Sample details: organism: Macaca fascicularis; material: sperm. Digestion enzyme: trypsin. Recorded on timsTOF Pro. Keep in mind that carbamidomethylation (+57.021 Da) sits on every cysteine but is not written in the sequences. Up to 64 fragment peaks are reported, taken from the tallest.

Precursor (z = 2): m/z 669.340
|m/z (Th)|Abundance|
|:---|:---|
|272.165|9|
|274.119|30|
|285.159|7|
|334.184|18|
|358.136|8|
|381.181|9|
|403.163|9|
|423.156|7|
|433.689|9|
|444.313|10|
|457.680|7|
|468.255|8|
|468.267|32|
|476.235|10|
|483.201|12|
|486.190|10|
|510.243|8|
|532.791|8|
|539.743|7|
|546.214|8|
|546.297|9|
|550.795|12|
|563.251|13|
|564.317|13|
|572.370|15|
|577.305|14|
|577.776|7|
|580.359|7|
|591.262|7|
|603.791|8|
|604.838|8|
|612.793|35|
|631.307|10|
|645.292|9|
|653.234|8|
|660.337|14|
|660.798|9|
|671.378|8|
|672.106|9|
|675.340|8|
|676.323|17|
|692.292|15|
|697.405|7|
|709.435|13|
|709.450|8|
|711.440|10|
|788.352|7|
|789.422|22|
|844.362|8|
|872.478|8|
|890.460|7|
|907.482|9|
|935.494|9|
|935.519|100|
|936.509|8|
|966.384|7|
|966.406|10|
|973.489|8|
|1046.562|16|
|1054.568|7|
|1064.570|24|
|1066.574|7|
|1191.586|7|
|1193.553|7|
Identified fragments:
y4	444.313
y5 +Q	572.370
y6 +H	709.435
y8 +PE	935.519
y8^2+	468.267
y9 +E	1064.570
y9^2+	532.791
y10^2+ +C	612.793
b2 +LC	274.119
b3 +E	403.163
b8^2+	483.201
b9^2+ +L	539.743
b10 +L	1191.586
y9-H2O	1046.562
y10-H2O^2+	603.791
parent-H2O^2+	660.337
internal PEHQA	563.251
Sequences that fit: {"LCEPEHQALLK": "99%"}
PTMs: only the fixed ones
Molecular formula: C58H96N16O18S
Monoisotopic mass: 1336.6809 Da
Matched intensity: 45%
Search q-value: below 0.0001
Neutral mass: 1336.665 Da
Cleavage: one end was not made by the enzyme
Order taken from the database: P4-E5